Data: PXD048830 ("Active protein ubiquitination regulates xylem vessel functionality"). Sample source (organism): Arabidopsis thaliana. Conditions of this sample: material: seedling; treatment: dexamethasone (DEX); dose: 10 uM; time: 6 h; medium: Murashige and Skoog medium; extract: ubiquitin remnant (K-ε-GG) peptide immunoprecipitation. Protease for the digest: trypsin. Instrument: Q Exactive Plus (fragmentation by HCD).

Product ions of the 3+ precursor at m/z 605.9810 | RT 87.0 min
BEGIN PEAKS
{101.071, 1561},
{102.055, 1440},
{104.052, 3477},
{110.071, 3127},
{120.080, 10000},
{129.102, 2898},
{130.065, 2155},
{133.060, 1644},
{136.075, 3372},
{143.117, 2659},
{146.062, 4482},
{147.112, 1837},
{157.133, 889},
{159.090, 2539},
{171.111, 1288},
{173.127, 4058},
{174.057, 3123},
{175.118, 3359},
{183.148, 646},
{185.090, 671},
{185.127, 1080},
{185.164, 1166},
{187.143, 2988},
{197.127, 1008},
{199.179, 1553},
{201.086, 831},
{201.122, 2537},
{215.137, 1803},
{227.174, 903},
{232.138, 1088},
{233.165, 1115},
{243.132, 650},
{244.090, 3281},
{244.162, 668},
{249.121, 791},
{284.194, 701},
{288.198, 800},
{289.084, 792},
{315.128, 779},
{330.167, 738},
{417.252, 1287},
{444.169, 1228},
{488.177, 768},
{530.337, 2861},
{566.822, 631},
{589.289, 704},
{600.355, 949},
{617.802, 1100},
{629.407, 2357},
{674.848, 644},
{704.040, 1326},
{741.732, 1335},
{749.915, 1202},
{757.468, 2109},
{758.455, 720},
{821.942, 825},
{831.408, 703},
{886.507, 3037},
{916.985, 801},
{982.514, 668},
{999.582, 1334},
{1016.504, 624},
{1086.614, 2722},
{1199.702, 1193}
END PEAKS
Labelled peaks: 175.118: y1, 417.252: y2, 530.337: y3, 629.407: y4, 757.468: y5, 886.507: y6, 999.582: y7, 1086.614: y8, 1199.702: y9, 600.355: y9^2+, 821.942: y13^2+, 174.057: b1, 289.084: b2, 488.177: b4, 146.062: a1, 315.128: int DQA, 444.169: int DQAE, 101.071: Imm-Q, 102.055: Imm-E, 104.052: Imm-M
Top candidate: (+42.01)-MDQAELSIEQVLK(+114.04)R
Probability: 99%
Other contenders: none found
Precursor error: +0.8 ppm
Backbone bonds with an ion: 12 of 13
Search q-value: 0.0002
Stretches of unproven order: Q3-A4